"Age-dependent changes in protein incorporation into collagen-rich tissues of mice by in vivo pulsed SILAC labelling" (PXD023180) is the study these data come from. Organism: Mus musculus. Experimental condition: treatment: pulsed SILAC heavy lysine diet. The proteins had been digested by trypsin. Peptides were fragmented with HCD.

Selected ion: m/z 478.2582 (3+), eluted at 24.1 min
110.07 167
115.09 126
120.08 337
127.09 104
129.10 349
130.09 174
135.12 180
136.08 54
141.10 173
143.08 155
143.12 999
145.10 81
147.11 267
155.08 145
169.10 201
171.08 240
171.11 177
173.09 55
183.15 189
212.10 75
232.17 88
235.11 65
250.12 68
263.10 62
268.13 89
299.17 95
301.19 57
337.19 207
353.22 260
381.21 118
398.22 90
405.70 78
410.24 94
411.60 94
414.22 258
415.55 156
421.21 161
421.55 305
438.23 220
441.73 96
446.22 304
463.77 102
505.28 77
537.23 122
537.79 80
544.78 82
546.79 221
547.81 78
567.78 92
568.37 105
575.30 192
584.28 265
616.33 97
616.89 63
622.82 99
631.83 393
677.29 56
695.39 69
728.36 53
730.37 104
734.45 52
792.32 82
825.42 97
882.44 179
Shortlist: {"GLP(+15.99)GPIGP(+15.99)KGEGGHK": "75%"}
What each peak is: 143.12 = a2, 631.83 = y13²⁺, 129.10 = y1-H2O, 421.55 = y13³⁺, 147.11 = y1, 584.28 = y6, 546.79 = b12²⁺, 438.23 = b5, 575.30 = b13²⁺, 882.44 = y9, 171.11 = b2, 130.09 = y1-NH3, 110.07 = Imm-H, 381.21 = LP(+15.99)GP internal, 622.82 = y13-H2O²⁺, 825.42 = y8, 441.73 = y9²⁺, 299.17 = GP(+15.99)K internal, 410.24 = a5, 398.22 = y4, 268.13 = P(+15.99)GP internal